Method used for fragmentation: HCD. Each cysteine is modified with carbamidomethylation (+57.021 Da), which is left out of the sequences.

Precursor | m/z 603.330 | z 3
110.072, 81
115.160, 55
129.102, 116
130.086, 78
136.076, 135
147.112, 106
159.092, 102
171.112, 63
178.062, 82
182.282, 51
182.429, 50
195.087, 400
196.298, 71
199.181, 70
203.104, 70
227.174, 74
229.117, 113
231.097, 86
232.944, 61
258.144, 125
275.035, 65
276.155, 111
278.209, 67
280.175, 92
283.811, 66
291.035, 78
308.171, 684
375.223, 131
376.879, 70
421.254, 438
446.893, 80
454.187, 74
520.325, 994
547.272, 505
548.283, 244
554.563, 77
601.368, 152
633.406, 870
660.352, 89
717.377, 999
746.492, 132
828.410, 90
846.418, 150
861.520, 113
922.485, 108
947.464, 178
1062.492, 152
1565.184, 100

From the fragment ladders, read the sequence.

A precursor at m/z 603.330 with charge 3+ means a neutral mass of 1806.968 Da.

y-ion ladder, read starting at the C-terminus, from H2O plus a proton (19.018):
y1 147.112: +128.094 = K
y2 276.155: +129.043 = E
y3 375.223: +99.068 = V
y5 547.272: +172.049 = possibly D + G
y6 660.352: +113.080 = L/I
y7 717.377: +57.025 = G
y8 846.418: +129.041 = E
y9 947.464: +101.046 = T
y10 1062.492: +115.028 = D
Gap from the last y ion to MH+: 745.48 = a gap, not read here

From a start of one proton (1.007), the b ions read from the N-terminal end:
b2 195.087: +194.080 = possibly G + H
b3 308.171: +113.084 = L/I
b4 421.254: +113.083 = L/I
b5 520.325: +99.071 = V
b6 633.406: +113.081 = L/I
b7 746.492: +113.086 = L/I
b8 861.520: +115.028 = D

What the steps support is [194.080 Da]LLVLLDTEGL[172.049 Da]VEK; they leave the rest open. L = Leu or Ile.

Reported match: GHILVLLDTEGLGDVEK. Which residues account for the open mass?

GH weighs 194.080, for the gap of 194.080.
GD weighs 172.048, for the gap of 172.049.
Total: 1806.973 Da calculated, 1806.968 Da from the precursor.

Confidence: 0.99
Fragment matches: 147.112 (y1); 276.155 (y2); 375.223 (y3); 547.272 (y5); 660.352 (y6); 717.377 (y7); 846.418 (y8); 947.464 (y9); 1062.492 (y10); 195.087 (b2); 308.171 (b3); 421.254 (b4); 520.325 (b5); 633.406 (b6); 746.492 (b7); 861.520 (b8); 129.102 (y1-H2O); 130.086 (y1-NH3); 258.144 (y2-H2O); 828.410 (y8-H2O); 280.175 (a3); 171.112 (internal GL); 199.181 (internal IL-CO); 203.104 (internal TE-CO); 227.174 (internal IL); 229.117 (internal LD); 231.097 (internal TE); 110.072 (immonium H)